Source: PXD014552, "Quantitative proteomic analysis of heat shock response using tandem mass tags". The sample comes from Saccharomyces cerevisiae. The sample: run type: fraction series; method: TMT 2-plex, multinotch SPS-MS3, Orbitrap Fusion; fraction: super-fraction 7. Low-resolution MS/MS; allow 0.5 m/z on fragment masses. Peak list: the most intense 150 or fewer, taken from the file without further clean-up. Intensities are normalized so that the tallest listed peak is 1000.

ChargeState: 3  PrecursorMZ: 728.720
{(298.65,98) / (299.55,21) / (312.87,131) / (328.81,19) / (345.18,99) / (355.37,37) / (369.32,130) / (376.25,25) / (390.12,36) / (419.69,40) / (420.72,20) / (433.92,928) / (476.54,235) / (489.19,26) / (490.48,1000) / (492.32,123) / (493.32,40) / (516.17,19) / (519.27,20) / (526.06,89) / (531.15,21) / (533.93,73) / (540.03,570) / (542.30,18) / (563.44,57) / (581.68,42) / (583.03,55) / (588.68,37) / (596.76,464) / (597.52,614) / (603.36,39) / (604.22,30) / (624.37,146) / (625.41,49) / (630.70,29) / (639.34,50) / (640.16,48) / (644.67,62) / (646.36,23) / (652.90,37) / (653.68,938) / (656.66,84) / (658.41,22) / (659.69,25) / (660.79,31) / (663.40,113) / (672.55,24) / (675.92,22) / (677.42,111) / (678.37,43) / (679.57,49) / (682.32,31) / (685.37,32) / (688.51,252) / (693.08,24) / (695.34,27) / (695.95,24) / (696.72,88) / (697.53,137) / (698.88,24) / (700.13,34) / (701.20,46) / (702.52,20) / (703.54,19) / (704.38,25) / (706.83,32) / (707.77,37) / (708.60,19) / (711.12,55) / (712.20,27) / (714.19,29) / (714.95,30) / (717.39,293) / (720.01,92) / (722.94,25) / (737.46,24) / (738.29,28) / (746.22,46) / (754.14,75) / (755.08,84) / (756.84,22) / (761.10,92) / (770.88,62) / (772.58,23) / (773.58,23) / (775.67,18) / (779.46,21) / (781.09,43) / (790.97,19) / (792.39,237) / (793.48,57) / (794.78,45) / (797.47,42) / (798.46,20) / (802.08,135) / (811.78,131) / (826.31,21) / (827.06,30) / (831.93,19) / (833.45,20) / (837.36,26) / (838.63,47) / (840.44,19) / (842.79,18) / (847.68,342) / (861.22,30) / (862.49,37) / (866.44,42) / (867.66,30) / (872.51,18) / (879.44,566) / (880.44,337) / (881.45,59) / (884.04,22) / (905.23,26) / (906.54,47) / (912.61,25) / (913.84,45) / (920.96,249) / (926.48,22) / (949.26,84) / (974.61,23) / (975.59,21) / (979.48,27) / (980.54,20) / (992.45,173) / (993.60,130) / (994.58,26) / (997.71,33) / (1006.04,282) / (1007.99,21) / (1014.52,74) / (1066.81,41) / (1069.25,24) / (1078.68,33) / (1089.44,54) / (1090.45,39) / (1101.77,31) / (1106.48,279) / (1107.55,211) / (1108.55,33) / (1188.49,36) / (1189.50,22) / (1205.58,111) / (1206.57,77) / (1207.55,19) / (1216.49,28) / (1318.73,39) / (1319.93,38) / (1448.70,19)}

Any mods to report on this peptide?
Yes. What should be reported: a TMT 6/10/11-plex tag on the N-terminus and carbamidomethylation on C1.

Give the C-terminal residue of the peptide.
Arginine, i.e. R.

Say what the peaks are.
{"490.48": "b6++", "653.68": "b9++", "433.92": "b5++", "540.03": "b7++", "879.44": "y8", "596.76": "b8++", "880.44": "y8 M+1", "1106.48": "y10", "920.96": "b14++", "792.39": "y7", "1107.55": "y10 M+1", "992.45": "y9", "624.37": "b3", "811.78": "b12++", "312.87": "b3++", "369.32": "b4++", "993.60": "y9 M+1", "492.32": "y4", "1205.58": "y11", "677.42": "y6", "345.18": "y3", "696.72": "b10++", "949.26": "b15++", "1206.57": "y11 M+1", "793.48": "y7 M+1", "563.44": "y5", "625.41": "b3 M+1", "678.37": "y6 M+1", "866.44": "b5", "493.32": "y4 M+1", "1318.73": "y12", "390.12": "b1", "1078.68": "b7", "979.48": "b6", "737.46": "b4", "980.54": "b6 M+1"}

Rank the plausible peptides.
  [TMT6plex]-C[Carbamidomethyl]PHLEIVNLSDNAFGLR [99%]